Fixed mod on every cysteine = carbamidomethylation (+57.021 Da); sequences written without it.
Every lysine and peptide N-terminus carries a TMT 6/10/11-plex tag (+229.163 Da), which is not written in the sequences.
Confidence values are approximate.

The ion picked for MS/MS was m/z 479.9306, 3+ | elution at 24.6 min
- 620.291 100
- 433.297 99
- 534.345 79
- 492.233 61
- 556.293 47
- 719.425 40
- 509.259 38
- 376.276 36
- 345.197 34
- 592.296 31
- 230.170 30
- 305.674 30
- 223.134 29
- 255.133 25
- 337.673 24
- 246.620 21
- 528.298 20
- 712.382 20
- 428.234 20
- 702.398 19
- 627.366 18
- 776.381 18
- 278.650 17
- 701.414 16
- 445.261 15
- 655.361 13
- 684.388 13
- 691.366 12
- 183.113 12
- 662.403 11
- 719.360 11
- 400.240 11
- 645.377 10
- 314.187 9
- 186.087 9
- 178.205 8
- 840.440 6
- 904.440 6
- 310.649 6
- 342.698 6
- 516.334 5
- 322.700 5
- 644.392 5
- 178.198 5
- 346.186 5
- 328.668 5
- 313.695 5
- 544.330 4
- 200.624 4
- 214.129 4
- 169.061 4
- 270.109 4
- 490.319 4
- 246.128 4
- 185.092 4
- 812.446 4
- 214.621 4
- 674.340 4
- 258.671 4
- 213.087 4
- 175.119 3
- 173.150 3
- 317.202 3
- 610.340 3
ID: DM(+15.99)QVGQTGK (0.99)
Theoretical neutral mass: 1436.7699 Da
Bonds covered: 8 of 8
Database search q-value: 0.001
Precursor neutral mass: 1436.770 Da
Stretches of unproven order: none
Peak labels:
186.087	int GQ
230.170	tag ion
258.671	y3-18^2+
317.202	a1
322.700	y4-18^2+
345.197	b1
376.276	y1
428.234	b2-64
433.297	y2
492.233	b2
516.334	y3-18
534.345	y3
556.293	b3-64
592.296	a3
620.291	b3
644.392	y4-18
645.377	y4-17
655.361	b4-64
662.403	y4
691.366	a4
701.414	y5-18
702.398	y5-17
712.382	b5-64
719.360	b4
719.425	y5
776.381	b5
840.440	b6-64
904.440	b6

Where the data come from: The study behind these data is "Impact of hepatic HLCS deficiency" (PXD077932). Species of origin: Mus musculus. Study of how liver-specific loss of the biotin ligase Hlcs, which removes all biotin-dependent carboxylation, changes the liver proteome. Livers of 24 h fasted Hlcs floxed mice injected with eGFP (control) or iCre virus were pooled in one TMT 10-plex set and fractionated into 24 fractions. Digestion protease: trypsin. How were the spectra acquired? On Orbitrap Fusion Lumos, using HCD.